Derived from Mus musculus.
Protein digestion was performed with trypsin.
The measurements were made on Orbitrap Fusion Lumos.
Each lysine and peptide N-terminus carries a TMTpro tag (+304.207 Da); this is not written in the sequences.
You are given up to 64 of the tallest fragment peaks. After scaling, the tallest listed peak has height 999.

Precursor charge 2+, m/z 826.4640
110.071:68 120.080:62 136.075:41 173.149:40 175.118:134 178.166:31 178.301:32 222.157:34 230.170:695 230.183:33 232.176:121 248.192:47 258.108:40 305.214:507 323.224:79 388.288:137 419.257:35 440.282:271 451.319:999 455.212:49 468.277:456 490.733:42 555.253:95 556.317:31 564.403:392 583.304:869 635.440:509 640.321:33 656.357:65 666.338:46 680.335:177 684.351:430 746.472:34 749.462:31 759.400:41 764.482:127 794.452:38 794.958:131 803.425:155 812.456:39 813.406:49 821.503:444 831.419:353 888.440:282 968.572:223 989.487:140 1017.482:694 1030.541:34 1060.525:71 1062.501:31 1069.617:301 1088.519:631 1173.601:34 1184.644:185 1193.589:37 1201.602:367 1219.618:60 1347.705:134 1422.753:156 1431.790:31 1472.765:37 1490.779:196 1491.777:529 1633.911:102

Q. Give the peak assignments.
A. imm(F) at 120.080, imm(Y) at 136.075, int(GEA) at 258.108, cleaved tag at 305.214, a_1 at 440.282, y_1 at 451.319, b_1 at 468.277, y_2 at 564.403, b_2 at 583.304, y_3 at 635.440, a_3 at 656.357, b_3-18 at 666.338, b_3 at 684.351, y_4-18 at 746.472, y_4 at 764.482, a_4 at 803.425, b_4-18 at 813.406, y_5 at 821.503, b_4 at 831.419, b_5 at 888.440, y_6 at 968.572, a_6 at 989.487, b_6 at 1017.482, a_7 at 1060.525, y_7 at 1069.617, b_7 at 1088.519, a_8 at 1173.601, y_8 at 1184.644, b_8 at 1201.602

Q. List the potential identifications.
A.
* YN(+0.98)TFGEALK, probability 0.99